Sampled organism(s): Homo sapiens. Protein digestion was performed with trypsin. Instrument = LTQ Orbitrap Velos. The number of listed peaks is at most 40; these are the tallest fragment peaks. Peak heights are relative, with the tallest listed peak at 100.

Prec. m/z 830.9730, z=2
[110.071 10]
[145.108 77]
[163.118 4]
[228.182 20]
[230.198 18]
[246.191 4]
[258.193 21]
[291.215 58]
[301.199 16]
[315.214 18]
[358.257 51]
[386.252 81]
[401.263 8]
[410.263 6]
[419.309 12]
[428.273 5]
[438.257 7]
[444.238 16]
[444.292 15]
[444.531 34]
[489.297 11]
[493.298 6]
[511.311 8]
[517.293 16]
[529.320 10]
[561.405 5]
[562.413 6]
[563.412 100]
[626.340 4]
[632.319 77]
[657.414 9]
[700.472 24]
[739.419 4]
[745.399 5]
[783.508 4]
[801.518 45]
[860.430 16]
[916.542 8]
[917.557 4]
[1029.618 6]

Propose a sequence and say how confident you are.
- (itraq4)-LGAMDIDTHK(itraq4)K(itraq4): confident

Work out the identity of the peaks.
291.215 -> y1, 563.412 -> y2, 700.472 -> y3, 801.518 -> y4, 916.542 -> y5, 258.193 -> b1, 315.214 -> b2, 386.252 -> b3, 517.293 -> b4, 632.319 -> b5, 745.399 -> b6, 860.430 -> b7, 783.508 -> y4-H2O, 230.198 -> a1, 358.257 -> a3, 489.297 -> a4, 410.263 -> internal HK(itraq4), 493.298 -> internal THK(itraq4)-H2O, 511.311 -> internal THK(itraq4), 626.340 -> internal DTHK(itraq4), 110.071 -> imm H, 145.108 -> intact tag

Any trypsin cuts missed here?
1 skipped, after K10.

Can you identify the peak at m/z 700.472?
m/z: 700.472 | Ion: y3 | Description: the last 3 residues (HKK), charge 1+

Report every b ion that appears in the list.
b1, b2, b3, b4, b5, b6 and b7.

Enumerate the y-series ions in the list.
y1, y2, y3, y4 and y5.